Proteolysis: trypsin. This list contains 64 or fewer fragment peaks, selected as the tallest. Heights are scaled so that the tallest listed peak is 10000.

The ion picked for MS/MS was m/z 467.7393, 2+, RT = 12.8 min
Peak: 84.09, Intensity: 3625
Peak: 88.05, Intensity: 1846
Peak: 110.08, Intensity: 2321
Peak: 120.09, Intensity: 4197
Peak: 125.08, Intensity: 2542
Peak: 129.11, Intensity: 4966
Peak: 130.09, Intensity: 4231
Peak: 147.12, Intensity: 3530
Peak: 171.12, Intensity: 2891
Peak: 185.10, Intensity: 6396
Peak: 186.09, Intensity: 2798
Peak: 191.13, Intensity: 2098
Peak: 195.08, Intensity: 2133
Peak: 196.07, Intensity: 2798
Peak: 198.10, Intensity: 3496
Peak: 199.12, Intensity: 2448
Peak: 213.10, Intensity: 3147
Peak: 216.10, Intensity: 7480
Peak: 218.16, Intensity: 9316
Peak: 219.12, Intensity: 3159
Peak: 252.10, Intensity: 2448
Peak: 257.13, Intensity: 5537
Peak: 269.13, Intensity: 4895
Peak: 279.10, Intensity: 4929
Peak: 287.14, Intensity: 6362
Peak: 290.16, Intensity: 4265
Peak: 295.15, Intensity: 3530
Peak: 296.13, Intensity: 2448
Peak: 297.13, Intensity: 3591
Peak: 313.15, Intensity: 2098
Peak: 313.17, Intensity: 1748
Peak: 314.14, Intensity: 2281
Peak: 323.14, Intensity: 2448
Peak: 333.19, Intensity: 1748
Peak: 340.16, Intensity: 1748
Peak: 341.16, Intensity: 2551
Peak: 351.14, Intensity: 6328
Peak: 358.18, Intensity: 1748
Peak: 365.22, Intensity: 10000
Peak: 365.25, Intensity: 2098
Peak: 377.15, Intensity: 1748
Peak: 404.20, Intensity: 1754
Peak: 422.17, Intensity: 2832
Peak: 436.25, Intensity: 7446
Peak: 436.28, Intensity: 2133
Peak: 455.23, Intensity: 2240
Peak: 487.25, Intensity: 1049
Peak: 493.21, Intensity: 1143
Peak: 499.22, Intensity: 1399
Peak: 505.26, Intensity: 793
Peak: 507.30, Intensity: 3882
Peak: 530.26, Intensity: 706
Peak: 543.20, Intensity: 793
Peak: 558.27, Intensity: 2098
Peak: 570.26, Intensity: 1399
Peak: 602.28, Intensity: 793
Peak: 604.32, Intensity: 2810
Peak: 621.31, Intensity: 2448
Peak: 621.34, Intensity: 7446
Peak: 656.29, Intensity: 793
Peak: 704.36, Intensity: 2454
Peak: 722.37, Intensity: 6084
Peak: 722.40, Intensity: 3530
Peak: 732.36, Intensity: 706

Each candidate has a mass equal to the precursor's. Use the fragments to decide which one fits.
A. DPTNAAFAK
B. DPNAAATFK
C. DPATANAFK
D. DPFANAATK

Answer: A (DPTNAAFAK).

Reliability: 0.99
Assigned peaks: 185.10 is a(2) | 195.08 is b(2)-18 | 296.13 is b(3)-18 | 314.14 is b(3) | 365.22 is y(3) | 404.20 is internal-NAAF | 436.25 is y(4) | 499.22 is b(5) | 507.30 is y(5) | 570.26 is b(6) | 604.32 is y(6)-17 | 621.34 is y(6) | 704.36 is y(7)-18 | 722.37 is y(7)